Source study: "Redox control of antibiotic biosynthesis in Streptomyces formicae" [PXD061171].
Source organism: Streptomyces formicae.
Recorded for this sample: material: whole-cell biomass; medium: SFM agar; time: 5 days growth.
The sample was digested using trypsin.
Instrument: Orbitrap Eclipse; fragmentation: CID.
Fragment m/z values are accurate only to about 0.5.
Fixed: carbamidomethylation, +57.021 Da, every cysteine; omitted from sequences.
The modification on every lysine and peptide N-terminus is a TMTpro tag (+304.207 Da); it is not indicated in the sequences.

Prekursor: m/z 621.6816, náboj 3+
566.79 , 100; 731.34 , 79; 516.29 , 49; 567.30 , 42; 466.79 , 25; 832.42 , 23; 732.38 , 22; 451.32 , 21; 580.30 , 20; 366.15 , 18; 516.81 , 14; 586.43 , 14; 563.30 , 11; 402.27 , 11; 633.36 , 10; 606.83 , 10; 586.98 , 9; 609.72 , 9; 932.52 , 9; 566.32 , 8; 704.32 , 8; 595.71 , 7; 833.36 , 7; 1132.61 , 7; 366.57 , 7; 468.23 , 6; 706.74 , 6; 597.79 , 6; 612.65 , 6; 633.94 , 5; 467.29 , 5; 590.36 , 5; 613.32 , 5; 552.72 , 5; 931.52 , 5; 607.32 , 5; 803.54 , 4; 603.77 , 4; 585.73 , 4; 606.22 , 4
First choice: AGATVVEVTPPYQAR (0.90)
Modifications: only the fixed ones; Elemental formula: C77[13C]7H136N20[15N]2O25; Calculated monoisotopic mass: 1862.0223 Da; Precursor error: +0.4 ppm; Share of listed intensity explained: 59%; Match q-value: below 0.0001; Protein match: N-carbamoylputrescine amidase (KY5_6137c, A0A291QI86); Protein positions: 267-281; Organism: Streptomyces formicae; Neutral mass: 1862.023 Da; Residues whose order the peaks leave open: A1-V5, P10-R15
Marked peaks:
566.79 , 100 <b9^2+>; 731.34 , 79 <y6>; 516.29 , 49 <b8^2+>; 567.30 , 42 <n/a>; 466.79 , 25 <n/a>; 832.42 , 23 <y7>; 732.38 , 22 <y6 isotope>; 451.32 , 21 <n/a>; 580.30 , 20 <y10^2+>; 366.15 , 18 <y6^2+>; 516.81 , 14 <n/a>; 586.43 , 14 <n/a>; 563.30 , 11 <n/a>; 402.27 , 11 <b6^2+>; 633.36 , 10 <n/a>; 606.83 , 10 <n/a>; 586.98 , 9 <n/a>; 609.72 , 9 <n/a>; 932.52 , 9 <b7>; 566.32 , 8 <n/a>; 704.32 , 8 <b5>; 595.71 , 7 <n/a>; 833.36 , 7 <y7 isotope>; 1132.61 , 7 <b9>; 366.57 , 7 <n/a>; 468.23 , 6 <n/a>; 706.74 , 6 <n/a>; 597.79 , 6 <n/a>; 612.65 , 6 <n/a>; 633.94 , 5 <n/a>; 467.29 , 5 <n/a>; 590.36 , 5 <n/a>; 613.32 , 5 <n/a>; 552.72 , 5 <n/a>; 931.52 , 5 <y8>; 607.32 , 5 <n/a>; 803.54 , 4 <b6>; 603.77 , 4 <n/a>; 585.73 , 4 <n/a>; 606.22 , 4 <b10-H2O^2+>